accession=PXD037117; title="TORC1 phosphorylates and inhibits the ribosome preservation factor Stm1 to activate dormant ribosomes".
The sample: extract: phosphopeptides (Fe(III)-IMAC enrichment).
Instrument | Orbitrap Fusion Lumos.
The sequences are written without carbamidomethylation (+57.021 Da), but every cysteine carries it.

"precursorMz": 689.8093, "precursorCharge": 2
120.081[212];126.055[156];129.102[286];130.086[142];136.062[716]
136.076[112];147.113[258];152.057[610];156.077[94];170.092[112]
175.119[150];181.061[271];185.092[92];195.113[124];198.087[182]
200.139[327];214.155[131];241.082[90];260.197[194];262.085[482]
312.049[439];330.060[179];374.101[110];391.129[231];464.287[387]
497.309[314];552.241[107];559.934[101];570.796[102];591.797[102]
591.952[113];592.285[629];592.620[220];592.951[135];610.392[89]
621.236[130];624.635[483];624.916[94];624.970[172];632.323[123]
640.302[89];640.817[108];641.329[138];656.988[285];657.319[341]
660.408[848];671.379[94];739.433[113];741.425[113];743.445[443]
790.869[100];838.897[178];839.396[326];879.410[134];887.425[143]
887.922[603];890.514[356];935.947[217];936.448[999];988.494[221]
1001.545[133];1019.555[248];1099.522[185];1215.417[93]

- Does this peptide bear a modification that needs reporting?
  Yes: oxidation on M2 and phosphorylation on T5.

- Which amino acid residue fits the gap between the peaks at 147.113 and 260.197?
  The separation is 113.084, consistent with leucine or isoleucine (L/I) at residue mass 113.084.

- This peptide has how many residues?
  The peptide has 11 residues.

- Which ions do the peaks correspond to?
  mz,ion
147.113,y1+ +K
260.197,y2+ +I
464.287,y4+ +GF
660.408,y6+ +PV
988.494,y8+ +FT(+79.97)
262.085,b2+ +NM(+15.99)
391.129,b3+ +E
129.102,y1-H2O+
130.086,y1-NH3+
743.445,y7-H3PO4+
890.514,y8-H3PO4+
1019.555,y9-H3PO4+
1099.522,y9-H2O+
198.087,b2-CH4SO+
374.101,b3-NH3+
621.236,b5-H3PO4+
640.817,parent-H3PO4++
120.081,F immonium
641.329,parent-H3PO4++ 13C

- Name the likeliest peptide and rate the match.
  {"NM(+15.99)EFT(+79.97)PVGFIK": "99%"}

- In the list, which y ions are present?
  y1, y2, y4, y6 and y8.

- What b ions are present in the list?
  b2 and b3.

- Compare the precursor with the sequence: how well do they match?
  The deviation from the calculated m/z of 689.8093 is 0.0 ppm.

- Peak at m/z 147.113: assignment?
  The peak at m/z 147.113 is assigned to y1+, which represents the last residue (K), charge 1+.